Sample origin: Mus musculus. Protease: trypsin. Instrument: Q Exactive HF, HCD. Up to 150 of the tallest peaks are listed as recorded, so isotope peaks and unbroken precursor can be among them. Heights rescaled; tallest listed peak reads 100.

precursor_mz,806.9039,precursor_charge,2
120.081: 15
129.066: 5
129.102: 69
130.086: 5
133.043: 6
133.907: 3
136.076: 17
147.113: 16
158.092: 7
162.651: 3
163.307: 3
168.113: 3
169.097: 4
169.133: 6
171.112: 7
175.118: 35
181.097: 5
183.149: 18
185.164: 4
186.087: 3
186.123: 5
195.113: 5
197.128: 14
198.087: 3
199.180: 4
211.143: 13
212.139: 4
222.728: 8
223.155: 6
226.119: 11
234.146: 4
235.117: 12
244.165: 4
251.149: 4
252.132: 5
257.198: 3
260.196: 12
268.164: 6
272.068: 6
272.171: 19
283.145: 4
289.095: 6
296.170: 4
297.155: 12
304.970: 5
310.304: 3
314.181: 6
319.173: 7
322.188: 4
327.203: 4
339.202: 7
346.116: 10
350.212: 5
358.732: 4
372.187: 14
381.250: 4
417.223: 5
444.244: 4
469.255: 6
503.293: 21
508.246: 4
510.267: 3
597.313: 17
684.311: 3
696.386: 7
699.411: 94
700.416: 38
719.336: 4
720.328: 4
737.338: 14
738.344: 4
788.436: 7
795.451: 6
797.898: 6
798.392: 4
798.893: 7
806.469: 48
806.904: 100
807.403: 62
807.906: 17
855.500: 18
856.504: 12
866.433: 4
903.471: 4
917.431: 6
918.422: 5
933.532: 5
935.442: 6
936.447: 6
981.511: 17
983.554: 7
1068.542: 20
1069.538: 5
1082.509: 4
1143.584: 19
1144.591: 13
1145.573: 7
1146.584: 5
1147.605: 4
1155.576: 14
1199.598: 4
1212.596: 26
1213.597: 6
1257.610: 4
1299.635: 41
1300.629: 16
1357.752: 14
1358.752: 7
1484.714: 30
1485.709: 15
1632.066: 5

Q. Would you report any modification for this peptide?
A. The answer is no.

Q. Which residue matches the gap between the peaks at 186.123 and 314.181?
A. Peak-to-peak difference 128.058; matches glutamine (Q), residue mass 128.059.

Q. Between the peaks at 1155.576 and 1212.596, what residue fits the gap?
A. For a gap of 57.020, the match is glycine (G), with residue mass 57.021.

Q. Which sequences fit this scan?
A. KGQSGSSGEVVQFFR (prob. 99%)

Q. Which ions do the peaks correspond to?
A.
175.12  y1
322.19  y2
469.26  y3
597.31  y4
696.39  y5
795.45  y6
981.51  y8
1068.54  y9
1155.58  y10
1212.60  y11
1299.64  y12
1484.71  y14
186.12  b2
314.18  b3
917.43  b10
158.09  y1-NH3
168.11  b2-H2O
169.10  b2-NH3
296.17  b3-H2O
297.16  b3-NH3
797.90  parent-H2O++
806.90  parent++
327.20  internal VVQ
120.08  Imm-F
798.39  parent-H2O++ iso1
798.89  parent-H2O++ iso2
807.40  parent++ iso1
807.91  parent++ iso2
1069.54  y9 iso1
1213.60  y11 iso1
1300.63  y12 iso1
1485.71  y14 iso1
Looks chimeric with: KSEYTQPTPIQC[+57.0215]QGVPVALSGR, charge 3, m/z 806.08; its peaks: y3 319.17, y5 503.29, y7 699.41, y9 855.50, b8 935.44, y10 983.55, y11 1143.58